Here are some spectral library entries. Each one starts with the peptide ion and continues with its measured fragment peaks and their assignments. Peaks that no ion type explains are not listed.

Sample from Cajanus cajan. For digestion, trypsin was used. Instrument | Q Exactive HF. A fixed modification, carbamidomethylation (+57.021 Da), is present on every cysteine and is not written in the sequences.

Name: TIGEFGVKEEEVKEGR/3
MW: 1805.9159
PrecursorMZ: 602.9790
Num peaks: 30
159.076 32 internal GE-CO
175.119 38 y1
187.072 55 internal GE
187.144 999 a2
197.128 35 b2-H2O
205.097 33 internal FG
215.139 117 b2
228.170 33 internal VK
232.140 156 y2
272.161 52 b3
334.139 17 internal GEF
361.183 73 y3
391.162 73 internal GEFG
489.277 105 y4
531.601 50 y14(3+)
552.288 169 y9(2+)
588.347 85 y5
630.333 129 y11(2+)
694.858 31 y12-H2O(2+)
703.867 316 y12(2+)
717.389 95 y6
787.894 56 y14-H2O(2+)
788.405 65 b14(2+)
796.899 650 y14(2+)
846.437 156 y7
957.457 53 y8-H2O
975.473 334 y8
1103.569 314 y9
1202.635 35 y10
1259.658 83 y11
Reliability: confident